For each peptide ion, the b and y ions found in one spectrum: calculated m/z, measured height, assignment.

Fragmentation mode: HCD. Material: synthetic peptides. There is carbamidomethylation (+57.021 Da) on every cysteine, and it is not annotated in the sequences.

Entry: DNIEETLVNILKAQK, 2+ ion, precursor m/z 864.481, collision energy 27
(147.1128, 24) "y1" / (230.0771, 100) "b2" / (275.1714, 16) "y2" / (343.1612, 55) "b3" / (346.2085, 67) "y3" / (472.2038, 36) "b4" / (474.3035, 53) "y4" / (564.3610, 8) "y10^2+" / (587.3875, 40) "y5" / (601.2464, 26) "b5"
(628.8823, 15) "y11^2+" / (693.4036, 56) "y12^2+" / (700.4716, 18) "y6" / (702.2941, 27) "b6" / (749.9456, 44) "y13^2+" / (806.9670, 41) "y14^2+" / (814.5145, 98) "y7" / (815.3781, 21) "b7" / (913.5829, 100) "y8" / (914.4465, 24) "b8"
(1026.6670, 48) "y9" / (1028.4895, 10) "b9" / (1127.7147, 73) "y10" / (1141.5735, 32) "b10" / (1254.6576, 11) "b11" / (1256.7573, 57) "y11" / (1385.7998, 43) "y12" / (1453.7897, 12) "b13" / (1581.8483, 6) "b14"

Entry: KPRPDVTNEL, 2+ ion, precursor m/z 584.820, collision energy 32
(132.1019, 28) "y1" / (261.1445, 7) "y2" / (297.6715, 9) "b5^2+" / (382.2561, 13) "b3" / (397.7296, 15) "b7^2+" / (454.7511, 69) "b8^2+" / (519.2723, 100) "b9^2+" / (594.3358, 47) "b5" / (693.4042, 46) "b6" / (794.4519, 52) "b7"
(908.4948, 93) "b8" / (1037.5375, 45) "b9" / (1040.5371, 52) "y9"

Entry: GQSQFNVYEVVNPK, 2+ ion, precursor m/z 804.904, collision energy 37
(147.1128, 17) "y1" / (186.0873, 73) "b2" / (244.1656, 100) "y2" / (273.1194, 20) "b3" / (358.2085, 71) "y3" / (401.1779, 3) "b4" / (457.2769, 33) "y4" / (548.2463, 4) "b5" / (556.3453, 23) "y5" / (685.3879, 21) "y6"
(761.3577, 2) "b7" / (848.4512, 44) "y7" / (947.5197, 13) "y8" / (1061.5626, 15) "y9" / (1208.6310, 12) "y10" / (1423.7216, 3) "y12"

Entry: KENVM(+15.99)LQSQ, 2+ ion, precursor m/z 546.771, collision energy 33
(147.0764, 100) "y1" / (234.1084, 75) "y2" / (258.1448, 4) "b2" / (309.6494, 15) "b5^2+" / (362.1670, 5) "y3" / (366.1915, 3) "b6^2+" / (372.1878, 3) "b3" / (430.2207, 2) "b7^2+" / (471.2562, 15) "b4" / (473.7368, 5) "b8^2+"
(475.2511, 3) "y4" / (618.2916, 21) "b5" / (622.2865, 2) "y5" / (731.3756, 16) "b6" / (859.4342, 18) "b7"

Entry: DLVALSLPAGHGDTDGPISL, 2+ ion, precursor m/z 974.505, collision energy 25
(219.1339, 11) "y2" / (229.1183, 22) "b2" / (328.1867, 37) "b3" / (399.2238, 62) "b4" / (429.2708, 13) "y4" / (486.2922, 12) "y5" / (512.3079, 42) "b5" / (599.3399, 34) "b6" / (601.3192, 4) "y6" / (702.3668, 5) "y7"
(712.4240, 13) "b7" / (760.3730, 7) "b16^2+" / (775.3965, 3) "y16^2+" / (808.8994, 14) "b17^2+" / (810.9150, 5) "y17^2+" / (860.4492, 2) "y18^2+" / (865.4414, 12) "b18^2+" / (874.4153, 2) "y9" / (908.9574, 11) "b19^2+" / (1011.4742, 1) "y10"
(1068.4956, 8) "y11" / (1074.5942, 2) "b11" / (1139.5327, 3) "y12" / (1236.5854, 100) "y13" / (1246.6426, 3) "b13" / (1347.6903, 3) "b14" / (1349.6696, 12) "y14" / (1436.7015, 18) "y15" / (1462.7173, 6) "b15" / (1519.7388, 6) "b16"
(1549.7856, 4) "y16" / (1620.8228, 1) "y17"

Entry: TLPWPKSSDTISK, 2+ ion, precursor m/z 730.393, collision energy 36
(147.1128, 11) "y1" / (215.1390, 16) "b2" / (234.1448, 26) "y2" / (312.1918, 5) "b3" / (347.2289, 3) "y3" / (433.2349, 3) "y8^2+" / (448.2766, 10) "y4" / (481.7613, 14) "y9^2+" / (563.3035, 3) "y5" / (574.8010, 9) "y10^2+"
(623.3273, 10) "y11^2+" / (650.3356, 6) "y6" / (737.3676, 21) "y7" / (865.4625, 9) "y8" / (962.5153, 100) "y9" / (1012.5098, 5) "b9" / (1148.5946, 5) "y10" / (1245.6473, 12) "y11"

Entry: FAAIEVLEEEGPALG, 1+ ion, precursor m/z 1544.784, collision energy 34
(189.1234, 7) "y2" / (219.1128, 40) "b2" / (260.1605, 5) "y3" / (290.1499, 94) "b3" / (357.2133, 34) "y4" / (403.2340, 52) "b4" / (414.2347, 13) "y5" / (532.2766, 100) "b5" / (631.3450, 99) "b6" / (744.4291, 22) "b7"
(873.4716, 20) "b8" / (1002.5142, 15) "b9"

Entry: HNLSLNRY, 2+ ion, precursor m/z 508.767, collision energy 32
(182.0812, 7) "y1" / (252.1091, 52) "b2" / (338.1823, 2) "y2" / (365.1932, 7) "b3" / (418.2303, 6) "b7^2+" / (452.2252, 7) "y3" / (565.3093, 9) "y4" / (652.3413, 38) "y5" / (679.3522, 1) "b6" / (765.4254, 70) "y6"
(879.4683, 100) "y7"

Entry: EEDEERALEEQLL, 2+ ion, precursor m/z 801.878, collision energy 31
(132.1019, 21) "y1" / (245.1860, 70) "y2" / (259.0925, 45) "b2" / (373.2445, 7) "y3" / (374.1194, 8) "b3" / (430.1750, 2) "b7^2+" / (486.7171, 5) "b8^2+" / (502.2871, 2) "y4" / (503.1620, 3) "b4" / (551.2384, 16) "b9^2+"
(615.7596, 21) "b10^2+" / (631.3297, 1) "y5" / (679.7889, 13) "b11^2+" / (736.3310, 11) "b12^2+" / (788.3057, 14) "b6" / (859.3428, 16) "b7" / (971.5520, 6) "y8" / (972.4269, 61) "b8" / (1101.4695, 73) "b9" / (1230.5121, 79) "b10"
(1344.6642, 9) "y11" / (1358.5707, 100) "b11" / (1471.6547, 5) "b12"

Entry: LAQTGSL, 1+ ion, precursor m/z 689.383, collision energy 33
(132.1019, 6) "y1" / (185.1284, 60) "b2" / (219.1339, 41) "y2" / (276.1554, 8) "y3" / (313.1870, 100) "b3" / (377.2031, 29) "y4" / (414.2347, 43) "b4" / (471.2562, 17) "b5" / (505.2617, 32) "y5" / (558.2882, 29) "b6"
(576.2988, 7) "y6"